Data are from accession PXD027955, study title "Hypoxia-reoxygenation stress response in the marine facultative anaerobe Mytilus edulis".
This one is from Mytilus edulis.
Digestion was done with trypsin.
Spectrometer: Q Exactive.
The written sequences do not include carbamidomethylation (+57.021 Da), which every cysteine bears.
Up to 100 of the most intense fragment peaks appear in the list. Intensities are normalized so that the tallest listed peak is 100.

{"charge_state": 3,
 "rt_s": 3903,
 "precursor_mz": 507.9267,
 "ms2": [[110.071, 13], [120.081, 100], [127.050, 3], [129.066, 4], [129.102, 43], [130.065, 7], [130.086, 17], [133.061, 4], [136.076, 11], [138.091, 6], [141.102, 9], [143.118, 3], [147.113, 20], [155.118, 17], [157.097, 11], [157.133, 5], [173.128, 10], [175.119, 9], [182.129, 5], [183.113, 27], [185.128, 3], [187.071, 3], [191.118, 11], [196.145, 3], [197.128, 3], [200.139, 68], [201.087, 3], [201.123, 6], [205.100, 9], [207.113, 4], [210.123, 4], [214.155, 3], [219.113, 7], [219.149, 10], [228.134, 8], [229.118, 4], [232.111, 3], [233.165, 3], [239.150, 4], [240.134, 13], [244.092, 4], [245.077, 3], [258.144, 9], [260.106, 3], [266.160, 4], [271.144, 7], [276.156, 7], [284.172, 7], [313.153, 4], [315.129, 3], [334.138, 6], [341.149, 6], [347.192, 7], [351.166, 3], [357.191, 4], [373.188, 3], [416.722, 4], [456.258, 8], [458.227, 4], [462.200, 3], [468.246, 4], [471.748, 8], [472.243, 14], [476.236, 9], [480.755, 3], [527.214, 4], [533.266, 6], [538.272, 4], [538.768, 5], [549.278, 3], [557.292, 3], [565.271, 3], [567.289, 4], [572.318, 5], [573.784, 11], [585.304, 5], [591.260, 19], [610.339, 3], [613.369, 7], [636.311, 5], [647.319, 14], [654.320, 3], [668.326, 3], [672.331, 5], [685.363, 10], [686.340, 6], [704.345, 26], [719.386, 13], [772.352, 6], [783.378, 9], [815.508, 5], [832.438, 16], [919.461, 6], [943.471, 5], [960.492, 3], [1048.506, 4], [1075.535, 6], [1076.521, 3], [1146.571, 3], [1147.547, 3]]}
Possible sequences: {"QVFVESFTQTAHK": "99%"}
PTMs: none | Molecular formula: C69H104N18O21 | Calculated monoisotopic mass: 1520.7623 Da | Bonds covered: 8 of 12 | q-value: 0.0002 | Precursor neutral mass: 1520.758 Da | Residues whose order the peaks leave open: Q1-V2, F3-V4, T8-Q9, T10-A11
Peak identities: 147.113 y1, 284.172 y2, 456.258 y4, 685.363 y6, 832.438 y7, 416.722 y7++, 919.461 y8, 1048.506 y9, 228.134 b2, 129.102 y1-H2O, 130.086 y1-NH3, 266.160 y2-H2O, 567.289 y5-NH3, 668.326 y6-NH3, 210.123 b2-H2O, 357.191 b3-H2O, 585.304 b5-H2O, 672.331 b6-H2O, 200.139 a2, 110.071 imm H, 120.081 imm F
Likely co-fragmented peptide: NLFADQKIDEAEK, 3+, precursor 507.59. Ions: 276.156 y2, 347.192 y3, 476.236 y4, 591.260 y5, 704.345 y6, 1146.571 y10